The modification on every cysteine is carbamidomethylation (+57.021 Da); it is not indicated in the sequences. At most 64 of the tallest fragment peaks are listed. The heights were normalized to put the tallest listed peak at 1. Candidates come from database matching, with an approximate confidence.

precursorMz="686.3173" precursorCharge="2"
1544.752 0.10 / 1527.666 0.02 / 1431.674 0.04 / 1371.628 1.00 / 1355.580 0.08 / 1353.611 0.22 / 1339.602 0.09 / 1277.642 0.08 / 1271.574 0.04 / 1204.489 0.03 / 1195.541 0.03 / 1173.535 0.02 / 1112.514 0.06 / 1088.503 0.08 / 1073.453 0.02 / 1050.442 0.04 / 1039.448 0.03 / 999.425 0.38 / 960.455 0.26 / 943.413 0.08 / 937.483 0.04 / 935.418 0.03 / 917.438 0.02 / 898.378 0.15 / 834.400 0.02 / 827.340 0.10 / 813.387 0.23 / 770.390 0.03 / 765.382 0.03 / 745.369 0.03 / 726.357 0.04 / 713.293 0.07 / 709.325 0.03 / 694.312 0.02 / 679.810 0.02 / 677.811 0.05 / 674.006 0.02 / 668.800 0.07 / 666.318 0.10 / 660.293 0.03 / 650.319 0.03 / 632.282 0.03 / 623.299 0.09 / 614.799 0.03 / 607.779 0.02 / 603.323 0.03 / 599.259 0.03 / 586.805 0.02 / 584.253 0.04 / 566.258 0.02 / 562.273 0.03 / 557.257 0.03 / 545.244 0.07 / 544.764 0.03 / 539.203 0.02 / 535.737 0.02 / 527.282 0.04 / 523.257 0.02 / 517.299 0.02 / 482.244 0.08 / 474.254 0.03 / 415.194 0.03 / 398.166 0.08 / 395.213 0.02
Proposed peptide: TGTLTANEM(+15.99)DFR
Posterior probability: 99%
Chemical formula: C56H90N16O22S
Calculated mass: 1370.6136 Da
Share of listed intensity explained: 43%
Cleavages seen: 8 of 11
Stretches of unproven order: T1-T3, F11-R12
Peak annotations: 1371.628 -> parent | 999.425 -> y(8) | 898.378 -> y(7) | 827.340 -> y(6) | 713.293 -> y(5) | 1112.514 -> y(9) | 677.811 -> parent-NH3^2+ | 1050.442 -> b(10) | 584.253 -> y(4) | 527.282 -> b(6)-H2O | 935.418 -> b(9) | 474.254 -> b(5) | 1195.541 -> y(10)-H2O

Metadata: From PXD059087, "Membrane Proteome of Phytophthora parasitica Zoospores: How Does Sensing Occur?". The sample comes from Phytophthora nicotianae. Conditions of this sample: material: zoospore cell body membrane fraction; time: zoospore stage; medium: V8 liquid medium, then 2% water agar for 7 days, zoospores released in water; extract: membrane-enriched (Mem-PER), SDS-PAGE gel band in-gel tryptic digest. The protease here was trypsin. Spectrometer: timsTOF Pro.